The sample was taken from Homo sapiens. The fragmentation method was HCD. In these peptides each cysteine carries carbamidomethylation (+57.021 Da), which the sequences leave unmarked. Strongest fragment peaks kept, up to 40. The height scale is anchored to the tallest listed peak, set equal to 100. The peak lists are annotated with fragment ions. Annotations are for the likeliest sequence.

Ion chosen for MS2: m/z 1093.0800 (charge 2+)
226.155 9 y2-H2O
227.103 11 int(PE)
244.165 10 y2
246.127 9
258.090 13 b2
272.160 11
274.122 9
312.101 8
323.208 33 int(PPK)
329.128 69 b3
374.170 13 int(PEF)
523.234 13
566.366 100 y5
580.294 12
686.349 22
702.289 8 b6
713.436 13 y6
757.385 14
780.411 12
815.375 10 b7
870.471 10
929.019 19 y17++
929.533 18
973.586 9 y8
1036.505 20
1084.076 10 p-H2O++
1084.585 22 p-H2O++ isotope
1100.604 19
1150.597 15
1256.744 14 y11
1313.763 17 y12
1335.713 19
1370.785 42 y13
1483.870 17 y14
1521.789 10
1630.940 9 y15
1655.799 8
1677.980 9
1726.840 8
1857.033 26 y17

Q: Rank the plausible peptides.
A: CPAPEFLGGPSVFLFPPKPK
Confidence in the match: secure
Next best: none close

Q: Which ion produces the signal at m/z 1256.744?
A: The peak at m/z 1256.744 is y11: the last 11 residues (PSVFLFPPKPK), charge 1+.